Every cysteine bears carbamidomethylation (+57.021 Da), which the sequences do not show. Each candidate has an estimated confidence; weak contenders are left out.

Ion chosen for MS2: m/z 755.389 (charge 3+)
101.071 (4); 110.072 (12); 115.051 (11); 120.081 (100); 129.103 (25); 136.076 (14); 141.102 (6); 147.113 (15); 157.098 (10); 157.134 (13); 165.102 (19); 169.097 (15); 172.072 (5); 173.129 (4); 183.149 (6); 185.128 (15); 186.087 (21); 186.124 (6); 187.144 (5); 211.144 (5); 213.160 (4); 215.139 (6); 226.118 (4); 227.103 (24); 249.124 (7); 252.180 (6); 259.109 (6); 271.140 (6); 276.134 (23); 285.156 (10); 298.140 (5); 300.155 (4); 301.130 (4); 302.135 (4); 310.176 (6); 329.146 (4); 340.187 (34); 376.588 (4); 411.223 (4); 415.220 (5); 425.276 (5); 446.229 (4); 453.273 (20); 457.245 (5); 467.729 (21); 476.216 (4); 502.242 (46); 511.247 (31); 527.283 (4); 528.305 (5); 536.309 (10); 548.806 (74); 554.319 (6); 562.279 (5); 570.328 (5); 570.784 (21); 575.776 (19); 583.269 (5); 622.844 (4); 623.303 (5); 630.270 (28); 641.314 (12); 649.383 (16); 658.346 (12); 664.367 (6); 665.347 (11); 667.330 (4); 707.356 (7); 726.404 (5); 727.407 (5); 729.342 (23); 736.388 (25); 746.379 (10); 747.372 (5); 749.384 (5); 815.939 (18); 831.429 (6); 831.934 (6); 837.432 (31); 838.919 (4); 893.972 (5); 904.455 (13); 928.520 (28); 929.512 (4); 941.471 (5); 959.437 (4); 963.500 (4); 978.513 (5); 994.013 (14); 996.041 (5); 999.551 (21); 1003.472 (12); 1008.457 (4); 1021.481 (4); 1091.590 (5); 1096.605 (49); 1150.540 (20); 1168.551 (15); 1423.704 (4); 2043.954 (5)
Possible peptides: {"(+43.01)-AAVVHHFESFPAGSTLIFYK": "confident"}
Monoisotopic mass: 2263.1426 Da; Explained intensity: 51%; Bond coverage: 13 of 19; Organism: Homo sapiens; Precursor neutral mass: 2263.145 Da; Order taken from the database: V4-H6, F7-E8, G13-L16
What each peak is: 120.081: imm F, 548.806: y10^2, 1096.605: y10, 502.242: b9-18^2, 511.247: b9^2, 928.520: y8, 129.103: y1-18, 467.729: b8^2, 999.551: y9, 186.087: b2, 1150.540: b10-18, 575.776: b10-18^2, 1168.551: b10, 169.097: internal-PA, 147.113: y1, 136.076: imm Y, 904.455: b17^2, 1003.472: b9-18, 110.072: imm H, 658.346: b6, 115.051: b1, 285.156: b3, 141.102: internal-PA-28, 215.139: internal-TL, 310.176: y2, 749.384: p-18^3, 457.245: y3, 187.144: internal-TL-28, 570.328: y4, 1021.481: b9, 226.118: internal-PAG, 838.919: b16-18^2, 527.283: internal-PAGSTL

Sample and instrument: The sample comes from Homo sapiens. Conditions of this sample: material: cells; strain: 143B.TK- and its rho0 derivative (mixed); method: SILAC labelling, Q Exactive; silac mix: rho0 cells versus parental 143B.TK- cells. Digestion protease: trypsin. MS/MS fragmentation: HCD.